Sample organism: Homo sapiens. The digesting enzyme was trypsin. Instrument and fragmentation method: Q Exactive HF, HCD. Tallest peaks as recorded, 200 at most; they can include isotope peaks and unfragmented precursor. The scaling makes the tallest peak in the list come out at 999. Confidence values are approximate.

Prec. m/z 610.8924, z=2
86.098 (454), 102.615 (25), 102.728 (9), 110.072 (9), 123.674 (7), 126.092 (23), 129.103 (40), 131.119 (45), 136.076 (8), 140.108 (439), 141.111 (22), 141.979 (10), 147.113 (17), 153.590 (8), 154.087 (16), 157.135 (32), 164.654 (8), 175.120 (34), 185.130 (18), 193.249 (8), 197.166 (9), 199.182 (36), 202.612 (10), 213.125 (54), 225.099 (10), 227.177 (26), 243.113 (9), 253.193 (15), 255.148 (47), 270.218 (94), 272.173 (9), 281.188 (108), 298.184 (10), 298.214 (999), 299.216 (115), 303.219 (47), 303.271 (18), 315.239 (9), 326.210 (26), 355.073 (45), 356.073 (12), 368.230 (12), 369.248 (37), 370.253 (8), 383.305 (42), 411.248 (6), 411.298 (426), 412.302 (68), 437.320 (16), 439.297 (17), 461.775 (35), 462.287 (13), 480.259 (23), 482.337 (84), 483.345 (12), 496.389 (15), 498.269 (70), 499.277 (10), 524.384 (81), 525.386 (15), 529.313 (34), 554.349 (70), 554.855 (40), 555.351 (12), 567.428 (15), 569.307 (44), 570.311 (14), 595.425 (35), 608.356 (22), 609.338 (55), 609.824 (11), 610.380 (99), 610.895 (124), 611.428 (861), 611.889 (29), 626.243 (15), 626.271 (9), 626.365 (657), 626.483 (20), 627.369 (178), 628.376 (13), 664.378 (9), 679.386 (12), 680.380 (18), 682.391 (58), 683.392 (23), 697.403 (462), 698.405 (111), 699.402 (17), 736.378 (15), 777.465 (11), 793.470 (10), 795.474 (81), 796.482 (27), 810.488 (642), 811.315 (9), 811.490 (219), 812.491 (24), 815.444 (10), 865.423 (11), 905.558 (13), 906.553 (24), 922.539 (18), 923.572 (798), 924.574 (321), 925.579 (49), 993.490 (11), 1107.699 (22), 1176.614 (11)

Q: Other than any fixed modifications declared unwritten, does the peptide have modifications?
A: Yes, the peptide is modified: propionylation on K2.

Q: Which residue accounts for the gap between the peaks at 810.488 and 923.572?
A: Spacing 113.084 -> leucine or isoleucine (L/I), residue mass 113.084.

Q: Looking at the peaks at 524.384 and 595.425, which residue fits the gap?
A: The residue mass of alanine (A) is 71.037, which matches the gap of 71.041.

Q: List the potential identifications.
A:
* IK(+56.03)IIAPPERK	90%

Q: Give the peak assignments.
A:
147.113 y1
303.219 y2
529.313 y4
626.365 y5
697.403 y6
810.488 y7
923.572 y8
462.287 y8++
1107.699 y9
554.349 y9++
298.214 b2
411.298 b3
524.384 b4
595.425 b5
129.103 y1-H2O
608.356 y5-H2O
679.386 y6-H2O
680.380 y6-NH3
905.558 y8-H2O
906.553 y8-NH3
281.188 b2-NH3
270.218 a2
383.305 a3
496.389 a4
567.428 a5
610.895 precursor++
157.135 int(IA-CO)
185.130 int(IA)
199.182 int(II-CO)
227.177 int(II)
480.259 int(PPER)
482.337 int(K(+56.03)IIA)
86.098 L/I immonium
299.216 b2 M+1
412.302 b3 M+1
525.386 b4 M+1
554.855 y9++ M+1
627.369 y5 M+1
628.376 y5 M+2
698.405 y6 M+1
699.402 y6 M+2
811.490 y7 M+1
812.491 y7 M+2
924.574 y8 M+1
925.579 y8 M+2

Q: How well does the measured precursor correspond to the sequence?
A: The expected m/z is 610.8899, making the error +4.1 ppm.

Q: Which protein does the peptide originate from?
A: Actin, cytoplasmic 2 (ACTG1, P63261), residues 327 to 336 (shared; other genes: 6).

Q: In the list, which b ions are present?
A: b2, b3, b4 and b5.